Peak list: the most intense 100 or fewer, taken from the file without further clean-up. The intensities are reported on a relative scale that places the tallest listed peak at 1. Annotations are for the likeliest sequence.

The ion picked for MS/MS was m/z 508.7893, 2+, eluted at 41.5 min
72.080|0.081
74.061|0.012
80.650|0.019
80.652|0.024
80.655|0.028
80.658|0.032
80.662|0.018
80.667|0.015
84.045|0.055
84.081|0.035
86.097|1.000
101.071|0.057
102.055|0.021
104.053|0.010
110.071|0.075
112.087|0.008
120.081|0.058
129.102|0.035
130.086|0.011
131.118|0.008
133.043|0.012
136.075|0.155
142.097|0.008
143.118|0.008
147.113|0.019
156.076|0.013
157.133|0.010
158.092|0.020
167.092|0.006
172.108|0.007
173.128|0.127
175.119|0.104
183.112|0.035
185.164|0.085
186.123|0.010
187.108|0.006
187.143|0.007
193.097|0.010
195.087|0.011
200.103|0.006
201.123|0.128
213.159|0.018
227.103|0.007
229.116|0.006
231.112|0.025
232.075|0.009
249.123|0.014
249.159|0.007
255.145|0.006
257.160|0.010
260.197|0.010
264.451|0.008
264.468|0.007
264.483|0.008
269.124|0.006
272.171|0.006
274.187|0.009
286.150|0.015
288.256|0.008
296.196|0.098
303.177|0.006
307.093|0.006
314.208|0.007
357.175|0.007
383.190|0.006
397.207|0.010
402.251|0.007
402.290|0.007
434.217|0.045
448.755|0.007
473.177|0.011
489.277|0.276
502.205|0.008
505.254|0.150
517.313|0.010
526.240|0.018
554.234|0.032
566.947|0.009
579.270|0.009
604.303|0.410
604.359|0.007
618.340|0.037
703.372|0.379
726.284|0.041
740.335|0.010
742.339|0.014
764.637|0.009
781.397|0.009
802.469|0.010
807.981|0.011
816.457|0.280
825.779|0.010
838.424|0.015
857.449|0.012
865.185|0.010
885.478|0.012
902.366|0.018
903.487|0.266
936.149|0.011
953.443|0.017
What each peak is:
* 147.11 = y1+
* 703.37 = y6+
* 816.46 = y7+
* 903.49 = y8+
* 201.12 = b2+
* 314.21 = b3+
* 129.10 = y1-H2O+
* 130.09 = y1-NH3+
* 885.48 = y8-H2O+
* 183.11 = b2-H2O+
* 296.20 = b3-H2O+
* 173.13 = a2+
* 84.05 = immonium Q-NH3
* 84.08 = immonium K-NH3
* 86.10 = immonium L/I
* 101.07 = immonium Q
Potential peptides: {"LSLNSQLNK": 0.75}
Measured neutral mass: 1015.564 Da

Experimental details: The sample is from Schistosoma mansoni. Recorded for this sample: material: esophageal fragment of adult worm; time: adult, 45 days after mouse infection. Digested with trypsin. Spectrometer: Q Exactive HF.